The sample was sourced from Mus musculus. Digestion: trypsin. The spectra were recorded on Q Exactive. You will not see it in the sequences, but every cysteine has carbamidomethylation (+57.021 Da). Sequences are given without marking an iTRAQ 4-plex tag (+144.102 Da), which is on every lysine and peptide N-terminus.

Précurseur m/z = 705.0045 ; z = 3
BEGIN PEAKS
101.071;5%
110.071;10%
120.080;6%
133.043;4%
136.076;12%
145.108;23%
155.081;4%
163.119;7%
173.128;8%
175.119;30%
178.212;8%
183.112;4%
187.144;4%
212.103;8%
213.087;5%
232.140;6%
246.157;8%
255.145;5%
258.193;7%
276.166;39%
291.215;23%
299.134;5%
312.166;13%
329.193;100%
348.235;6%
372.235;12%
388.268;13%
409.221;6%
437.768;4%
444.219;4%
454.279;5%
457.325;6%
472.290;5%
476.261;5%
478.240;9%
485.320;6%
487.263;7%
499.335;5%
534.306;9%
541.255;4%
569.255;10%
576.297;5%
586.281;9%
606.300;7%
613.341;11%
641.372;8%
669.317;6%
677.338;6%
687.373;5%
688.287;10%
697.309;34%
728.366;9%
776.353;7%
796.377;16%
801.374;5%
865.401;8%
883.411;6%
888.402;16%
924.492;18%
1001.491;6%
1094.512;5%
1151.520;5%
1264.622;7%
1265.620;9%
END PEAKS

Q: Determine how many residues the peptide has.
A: 17 residues.

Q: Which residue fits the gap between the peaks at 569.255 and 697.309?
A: The spacing comes out at 128.054. That corresponds to glutamine (Q), residue mass 128.059.

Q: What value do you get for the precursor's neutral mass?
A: 2111.992 Da, calculated as (m/z − 1.00728) × 3.

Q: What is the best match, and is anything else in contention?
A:
1. TYCQVSQTLSLEDDPGR	99%

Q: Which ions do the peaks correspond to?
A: {"y1 +R": 175.12, "y2 +G": 232.14, "y3 +P": 329.19, "y4 +D": 444.22, "y6 +ED": 688.29, "y7 +L": 801.37, "y8 +S": 888.40, "y9 +L": 1001.49, "b1 +T": 246.16, "b2 +Y": 409.22, "b3 +C": 569.26, "b4 +Q": 697.31, "b5 +V": 796.38, "b6 +S": 883.41, "y3-NH3": 312.17, "b6-H2O": 865.40, "b8-H2O": 1094.51, "a3": 541.26, "a4": 669.32, "internal-PG": 155.08, "internal-DP": 213.09, "immonium Q": 101.07, "immonium C(cam)": 133.04, "immonium Y": 136.08, "intact tag": 145.11}